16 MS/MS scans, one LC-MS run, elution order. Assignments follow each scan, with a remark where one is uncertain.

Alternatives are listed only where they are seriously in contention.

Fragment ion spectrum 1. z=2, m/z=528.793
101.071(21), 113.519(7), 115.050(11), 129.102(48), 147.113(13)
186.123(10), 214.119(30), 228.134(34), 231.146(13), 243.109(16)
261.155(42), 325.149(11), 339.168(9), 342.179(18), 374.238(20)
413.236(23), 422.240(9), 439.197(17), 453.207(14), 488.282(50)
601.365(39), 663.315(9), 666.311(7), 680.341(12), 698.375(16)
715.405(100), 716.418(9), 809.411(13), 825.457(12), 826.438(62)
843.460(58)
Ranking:
  GGVQNLNLNK [very high, 99%]
Interpreted peaks:
ion	m/z
imm Q	101.071
b(2)	115.050
y(1)-H2O	129.102
y(1)	147.113
a(3)	186.123
b(3)	214.119
internal VQ	228.134
internal QN	243.109
y(2)	261.155
b(4)-NH3	325.149
b(4)	342.179
y(3)	374.238
y(7)^2	422.240
b(5)-NH3	439.197
y(4)	488.282
y(5)	601.365
b(7)-NH3	666.311
y(6)-NH3	698.375
y(6)	715.405
y(7)-NH3	826.438
y(7)	843.460

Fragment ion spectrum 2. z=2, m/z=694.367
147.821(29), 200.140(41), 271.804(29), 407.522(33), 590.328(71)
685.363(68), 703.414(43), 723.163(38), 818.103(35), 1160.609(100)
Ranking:
  QVTNNQLGTGSLR [high, 90%]
Interpreted peaks:
ion	m/z
a(2)	200.140
y(6)	590.328
p-H2O^2	685.363
y(7)	703.414
y(11)	1160.609

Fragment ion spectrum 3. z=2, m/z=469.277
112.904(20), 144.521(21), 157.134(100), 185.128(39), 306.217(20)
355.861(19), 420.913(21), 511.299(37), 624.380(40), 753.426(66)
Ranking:
  ALEIIGHGK [high, 90%]
Interpreted peaks:
ion	m/z
a(2)	157.134
b(2)	185.128
y(5)	511.299
y(6)	624.380
y(7)	753.426

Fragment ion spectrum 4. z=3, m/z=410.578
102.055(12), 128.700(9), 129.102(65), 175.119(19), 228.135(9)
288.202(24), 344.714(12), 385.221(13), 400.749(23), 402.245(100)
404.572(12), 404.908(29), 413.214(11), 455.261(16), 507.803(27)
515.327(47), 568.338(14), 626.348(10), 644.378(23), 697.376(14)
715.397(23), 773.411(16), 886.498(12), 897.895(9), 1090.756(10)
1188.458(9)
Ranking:
  SKKLEEINLR [very high, 98%]
Interpreted peaks:
ion	m/z
imm E	102.055
y(1)	175.119
internal IN	228.135
y(2)	288.202
y(3)-NH3	385.221
y(3)	402.245
p-H2O^3	404.572
y(8)^2	507.803
y(4)	515.327
b(6)	715.397
y(6)	773.411
y(7)	886.498

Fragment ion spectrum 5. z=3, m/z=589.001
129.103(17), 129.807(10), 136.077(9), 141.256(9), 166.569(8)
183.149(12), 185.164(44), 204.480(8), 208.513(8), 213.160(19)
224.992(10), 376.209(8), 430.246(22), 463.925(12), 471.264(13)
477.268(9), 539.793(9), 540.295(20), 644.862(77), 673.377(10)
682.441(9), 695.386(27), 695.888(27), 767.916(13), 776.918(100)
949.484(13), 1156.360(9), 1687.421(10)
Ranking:
  VIYTPIHGSGNVPVRR [high, 90%]
Interpreted peaks:
ion	m/z
imm Y	136.077
a(2)	185.164
b(2)	213.160
y(13)^3	463.925
y(9)^2	471.264
b(4)	477.268
y(10)^2	539.793
y(12)^2	644.862
y(13)^2	695.386
y(13)^2 iso1	695.888
y(14)-H2O^2	767.916
y(14)^2	776.918

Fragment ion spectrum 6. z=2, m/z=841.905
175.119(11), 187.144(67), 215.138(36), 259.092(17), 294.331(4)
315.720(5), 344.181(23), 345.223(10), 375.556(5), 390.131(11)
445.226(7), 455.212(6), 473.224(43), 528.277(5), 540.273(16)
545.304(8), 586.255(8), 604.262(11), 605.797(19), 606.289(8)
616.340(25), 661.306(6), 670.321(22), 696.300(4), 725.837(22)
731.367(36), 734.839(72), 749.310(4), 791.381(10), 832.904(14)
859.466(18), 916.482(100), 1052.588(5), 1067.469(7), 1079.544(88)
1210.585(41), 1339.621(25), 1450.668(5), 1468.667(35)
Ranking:
  TIEEMYGKDAAEAVR [very high, 99%]
Interpreted peaks:
ion	m/z
y(1)	175.119
a(2)	187.144
b(2)	215.138
internal EE	259.092
b(3)	344.181
y(3)	345.223
internal EEM	390.131
a(4)	445.226
b(4)-H2O	455.212
b(4)	473.224
y(5)-NH3	528.277
y(10)^2	540.273
y(5)	545.304
b(5)-H2O	586.255
b(5)	604.262
y(11)^2	605.797
y(6)	616.340
y(12)-H2O^2	661.306
y(12)^2	670.321
y(13)-H2O^2	725.837
y(7)	731.367
y(13)^2	734.839
b(6)-H2O	749.310
y(14)^2	791.381
p-H2O^2	832.904
y(8)	859.466
y(9)	916.482
b(9)	1067.469
y(10)	1079.544
y(11)	1210.585
y(12)	1339.621
y(13)-H2O	1450.668
y(13)	1468.667

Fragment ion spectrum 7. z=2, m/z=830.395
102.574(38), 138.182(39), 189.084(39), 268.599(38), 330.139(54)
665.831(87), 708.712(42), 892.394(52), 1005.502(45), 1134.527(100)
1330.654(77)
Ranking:
  ASGNPVEIDQFEEPK [high, 90%]
Interpreted peaks:
ion	m/z
b(4)	330.139
y(11)^2	665.831
y(7)	892.394
y(8)	1005.502
y(9)	1134.527
y(11)	1330.654

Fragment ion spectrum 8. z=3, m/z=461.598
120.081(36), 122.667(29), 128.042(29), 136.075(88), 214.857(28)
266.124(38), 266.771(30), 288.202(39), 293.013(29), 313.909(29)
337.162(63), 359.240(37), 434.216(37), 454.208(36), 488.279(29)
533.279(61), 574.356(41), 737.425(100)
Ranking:
  GHAAPVLYATLAAK [high, 90%]
Interpreted peaks:
ion	m/z
imm Y	136.075
b(3)	266.124
b(4)	337.162
b(5)	434.216
b(6)	533.279
y(6)	574.356
y(7)	737.425

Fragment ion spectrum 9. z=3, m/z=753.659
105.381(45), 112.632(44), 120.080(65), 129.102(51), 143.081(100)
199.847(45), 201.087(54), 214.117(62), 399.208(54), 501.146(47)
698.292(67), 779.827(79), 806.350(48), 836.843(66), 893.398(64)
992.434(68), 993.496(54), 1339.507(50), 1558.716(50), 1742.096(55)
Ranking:
  AAAEMLNYGGTGMSVM[+15.9949]EMSHR [moderate, 70%]
  AAAEMLNYGGTGMSVMEM[+15.9949]SHR [very low, 20%]
Same sequence; the site is what is uncertain.
Interpreted peaks for the leading candidate:
ion	m/z
b(2)	143.081
internal AE	201.087
b(3)	214.117
y(3)	399.208
y(13)^2	698.292
y(14)^2	779.827
y(15)^2	836.843
y(16)^2	893.398
y(8)	992.434

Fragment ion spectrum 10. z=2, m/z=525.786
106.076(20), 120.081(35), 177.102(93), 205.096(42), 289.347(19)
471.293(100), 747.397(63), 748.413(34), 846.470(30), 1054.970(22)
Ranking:
  GFVFEPQVK [high, 90%]
Interpreted peaks:
ion	m/z
imm F	120.081
a(2)	177.102
b(2)	205.096
y(4)	471.293
y(6)	747.397
y(7)	846.470

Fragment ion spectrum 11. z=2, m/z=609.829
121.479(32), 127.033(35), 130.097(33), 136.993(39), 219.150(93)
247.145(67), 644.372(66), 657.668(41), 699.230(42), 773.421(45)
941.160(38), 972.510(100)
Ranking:
  FVAQEIENLR [high, 90%]
Interpreted peaks:
ion	m/z
a(2)	219.150
b(2)	247.145
y(5)	644.372
y(6)	773.421
y(8)	972.510

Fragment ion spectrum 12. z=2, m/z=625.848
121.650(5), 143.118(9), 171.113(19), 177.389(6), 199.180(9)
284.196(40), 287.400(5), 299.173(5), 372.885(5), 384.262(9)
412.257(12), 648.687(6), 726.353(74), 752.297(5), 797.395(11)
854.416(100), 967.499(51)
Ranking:
  GLILGAPAYYGR [high, 90%]
Interpreted peaks:
ion	m/z
a(2)	143.118
b(2)	171.113
b(3)	284.196
y(6)	726.353
y(7)	797.395
y(8)	854.416
y(9)	967.499

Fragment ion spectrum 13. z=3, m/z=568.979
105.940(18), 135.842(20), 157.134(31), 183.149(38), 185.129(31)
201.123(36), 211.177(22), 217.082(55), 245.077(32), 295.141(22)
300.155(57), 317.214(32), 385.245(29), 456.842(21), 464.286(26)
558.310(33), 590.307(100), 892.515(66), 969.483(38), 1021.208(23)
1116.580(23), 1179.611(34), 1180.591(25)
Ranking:
  LADIIPIDDAVKFM[+15.9949]K [high, 90%]
Interpreted peaks:
ion	m/z
a(2)	157.134
b(2)	185.129
b(3)	300.155
y(10)-CH4SO^2	558.310
y(10)^2	590.307
y(8)	969.483
y(10)	1179.611

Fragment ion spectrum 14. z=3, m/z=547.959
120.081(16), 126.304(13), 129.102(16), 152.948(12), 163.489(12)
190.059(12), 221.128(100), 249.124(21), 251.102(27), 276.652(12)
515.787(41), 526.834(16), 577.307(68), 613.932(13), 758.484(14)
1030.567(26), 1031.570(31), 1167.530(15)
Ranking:
  TFSYIPKLDPASFR [low, 60%]
Interpreted peaks:
ion	m/z
imm F	120.081
a(2)	221.128
b(2)	249.124
internal SY	251.102
y(9)^2	515.787
y(5)	577.307
y(9)	1030.567
y(9) iso1	1031.570

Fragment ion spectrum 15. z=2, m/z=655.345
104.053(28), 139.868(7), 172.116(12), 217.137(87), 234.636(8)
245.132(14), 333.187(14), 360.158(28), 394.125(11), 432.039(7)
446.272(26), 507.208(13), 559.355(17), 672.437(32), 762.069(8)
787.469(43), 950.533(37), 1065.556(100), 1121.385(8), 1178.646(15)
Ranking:
  MLDYDLIITGR [very high, 99%]
Interpreted peaks:
ion	m/z
imm M	104.053
a(2)	217.137
b(2)	245.132
y(3)	333.187
b(3)	360.158
internal DYD	394.125
y(4)	446.272
internal LDYD	507.208
y(5)	559.355
y(6)	672.437
y(7)	787.469
y(8)	950.533
y(9)	1065.556
y(10)	1178.646

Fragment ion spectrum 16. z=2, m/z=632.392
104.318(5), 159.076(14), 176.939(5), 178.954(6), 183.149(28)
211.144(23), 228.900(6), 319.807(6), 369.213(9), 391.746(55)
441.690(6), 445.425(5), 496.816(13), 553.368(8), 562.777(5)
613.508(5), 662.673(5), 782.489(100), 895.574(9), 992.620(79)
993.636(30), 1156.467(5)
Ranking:
  SALPLPLNLGIR [high, 90%]
Interpreted peaks:
ion	m/z
b(2)	159.076
internal LP-CO	183.149
internal LP	211.144
b(4)	369.213
y(7)^2	391.746
y(9)^2	496.816
y(7)	782.489
y(8)	895.574
y(9)	992.620

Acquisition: Source organism: Eubacterium maltosivorans. Cell pellets were sonicated, reduced (DTT), denatured (urea), alkylated (acrylamide), cleaned up by PAC on speedbeads, trypsin-digested overnight; peptides analysed by nanoLC-MS/MS on an Orbitrap Exploris 480. The sample: material: cells; medium: basal medium with 2.5 g/L peptone and 2.5 g/L yeast extract; time: late exponential phase. The protein sample was treated with trypsin for digestion. Tandem mass spectra were obtained on Orbitrap Exploris 480 by means of HCD fragmentation.